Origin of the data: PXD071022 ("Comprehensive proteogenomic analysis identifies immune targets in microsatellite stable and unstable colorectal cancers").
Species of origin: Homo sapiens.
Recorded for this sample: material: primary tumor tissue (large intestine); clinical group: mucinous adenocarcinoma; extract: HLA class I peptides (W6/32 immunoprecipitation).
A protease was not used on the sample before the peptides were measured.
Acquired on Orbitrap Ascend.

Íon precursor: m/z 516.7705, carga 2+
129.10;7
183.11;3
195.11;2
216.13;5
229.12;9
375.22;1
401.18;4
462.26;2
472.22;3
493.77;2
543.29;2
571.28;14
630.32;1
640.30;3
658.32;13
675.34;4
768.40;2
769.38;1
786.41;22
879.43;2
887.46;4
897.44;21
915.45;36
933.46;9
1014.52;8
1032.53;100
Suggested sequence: REDAVSKEV
ID confidence: confident
Calculated monoisotopic mass: 1031.5247 Da
Bonds covered: 6 of 8
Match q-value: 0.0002
Protein match: Translocon-associated protein subunit gamma (SSR3, Q9UNL2)
Location: 92-100
Taxon: Homo sapiens
Precursor neutral mass: 1031.526 Da
Order not shown by the fragments: R1-D3
Interpreted peaks:
375.22: y_3+
462.26: y_4+
401.18: b_3+
472.22: b_4+
571.28: b_5+
658.32: b_6+
786.41: b_7+
915.45: b_8+
229.12: y_2-H2O+
640.30: b_6-H2O+
768.40: b_7-H2O+
769.38: b_7-NH3+
897.44: b_8-H2O+
543.29: a_5+
630.32: a_6+
887.46: a_8+
1032.53: precursor+
216.13: int(SK)